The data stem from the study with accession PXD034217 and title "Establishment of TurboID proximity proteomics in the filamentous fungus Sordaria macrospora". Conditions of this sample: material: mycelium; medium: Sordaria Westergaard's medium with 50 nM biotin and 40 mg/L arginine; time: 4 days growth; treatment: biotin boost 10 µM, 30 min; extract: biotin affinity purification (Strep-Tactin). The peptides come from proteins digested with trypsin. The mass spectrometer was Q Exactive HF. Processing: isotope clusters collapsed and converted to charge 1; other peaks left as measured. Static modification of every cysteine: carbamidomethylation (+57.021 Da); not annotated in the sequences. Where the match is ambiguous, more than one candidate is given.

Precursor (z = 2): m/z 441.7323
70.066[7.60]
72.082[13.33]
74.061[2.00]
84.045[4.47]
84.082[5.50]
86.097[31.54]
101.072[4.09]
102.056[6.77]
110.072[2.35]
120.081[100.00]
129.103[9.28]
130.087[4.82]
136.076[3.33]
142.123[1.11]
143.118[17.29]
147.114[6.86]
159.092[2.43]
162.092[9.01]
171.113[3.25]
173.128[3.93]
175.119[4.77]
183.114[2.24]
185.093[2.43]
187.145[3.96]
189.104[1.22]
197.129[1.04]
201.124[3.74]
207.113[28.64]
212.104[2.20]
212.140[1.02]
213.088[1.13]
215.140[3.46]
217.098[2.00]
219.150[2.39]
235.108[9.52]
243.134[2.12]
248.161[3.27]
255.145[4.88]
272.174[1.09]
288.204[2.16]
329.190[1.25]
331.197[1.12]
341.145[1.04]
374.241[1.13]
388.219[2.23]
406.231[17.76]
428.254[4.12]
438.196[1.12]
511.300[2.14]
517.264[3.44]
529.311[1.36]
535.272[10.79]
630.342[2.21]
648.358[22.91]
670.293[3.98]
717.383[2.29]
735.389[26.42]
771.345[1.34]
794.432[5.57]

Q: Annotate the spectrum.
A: 120.08: Imm-F | 86.10: Imm-L/I | 207.11: a2+ | 735.39: y7+ | 648.36: y6+ | 406.23: y4+ | 535.27: y5+ | 235.11: b2+ | 129.10: y1-H2O+ | 147.11: y1+ | 102.06: Imm-E | 84.08: Imm-K-NH3 | 130.09: y1-NH3+ | 84.05: Imm-E-H2O | 173.13: int. SL-CO | 201.12: int. SL | 215.14: int. LE-CO | 517.26: y5-H2O+ | 248.16: y2+ | 717.38: y7-H2O+ | 183.11: int. SL-H2O | 388.22: y4-H2O+ | 630.34: y6-H2O+ | 243.13: int. LE | 217.10: b2-H2O+ | 74.06: Imm-T

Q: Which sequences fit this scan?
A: FSLETGTK
Match confidence: 99%

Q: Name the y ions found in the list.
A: y1, y2, y4, y5, y6 and y7.